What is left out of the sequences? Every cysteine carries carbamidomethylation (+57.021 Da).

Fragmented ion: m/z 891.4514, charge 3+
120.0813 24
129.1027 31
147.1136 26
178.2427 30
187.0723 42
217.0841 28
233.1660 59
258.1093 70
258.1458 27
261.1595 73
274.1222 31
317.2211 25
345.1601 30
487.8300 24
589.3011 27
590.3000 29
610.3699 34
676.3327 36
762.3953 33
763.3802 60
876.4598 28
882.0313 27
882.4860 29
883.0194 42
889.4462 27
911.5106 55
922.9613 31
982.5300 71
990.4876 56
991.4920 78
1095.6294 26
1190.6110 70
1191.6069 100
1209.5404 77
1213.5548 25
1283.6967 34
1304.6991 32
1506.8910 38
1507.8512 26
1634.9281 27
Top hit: GEAICIAIAQM[+15.9949]NTSTIASVDHGVVAK
Confidence in the match: fairly high
Formula: C112H190N32O39S2
Bonds covered: 10 of 25
From protein: Putative H/ACA ribonucleoprotein complex subunit 4 (dkc-1, O17919)
Protein positions: 328-353
Organism: Caenorhabditis elegans
Neutral mass: 2671.332 Da
Order taken from the database: G1-E2, I4-I8, A9-T13, S14-T15, S18-D20, H21-V23, V24-A25
Fragment assignments: {"147.11": "y1+", "317.22": "y3+", "610.37": "y6+", "911.51": "y9+", "982.53": "y10+", "1095.63": "y11+", "1283.70": "y13+", "922.96": "y18++", "187.07": "b2+", "258.11": "b3+", "129.10": "y1-H2O+", "258.15": "int. ASV", "345.16": "int. AIC"}

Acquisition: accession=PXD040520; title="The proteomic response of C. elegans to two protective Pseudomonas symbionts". Taxon: Caenorhabditis elegans. The sample: material: whole body; genotype: wild type; treatment: Pseudomonas lurida MYb11; time: 12 h post L4 (young adult); medium: peptone-free medium plates. Protein cleavage by trypsin. Spectra from Orbitrap Fusion Lumos, fragmentation method HCD.